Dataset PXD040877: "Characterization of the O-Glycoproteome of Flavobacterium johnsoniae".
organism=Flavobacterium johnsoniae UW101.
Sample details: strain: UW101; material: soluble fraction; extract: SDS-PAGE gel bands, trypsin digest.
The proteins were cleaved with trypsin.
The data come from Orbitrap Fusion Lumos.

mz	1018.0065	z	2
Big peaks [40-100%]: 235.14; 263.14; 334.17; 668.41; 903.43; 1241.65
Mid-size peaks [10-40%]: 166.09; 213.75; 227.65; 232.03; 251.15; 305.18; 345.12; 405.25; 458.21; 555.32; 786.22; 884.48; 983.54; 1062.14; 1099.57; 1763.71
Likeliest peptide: VYAVM(ox)NTAADVTDLHLASK (90%)
Molecular formula: C88H143N23O30S
Precursor mass error: -5.3 ppm
Protein match: histidine kinase (Fjoh_4842, A5FAC0)
Position in protein: 407-425
Observed mass: 2033.998 Da
Peak identities:
a2: 235.14
internal LH: 251.15
b2: 263.14
y3: 305.18
b3: 334.17
y5: 555.32
y6: 668.41
y8: 884.48
y9: 983.54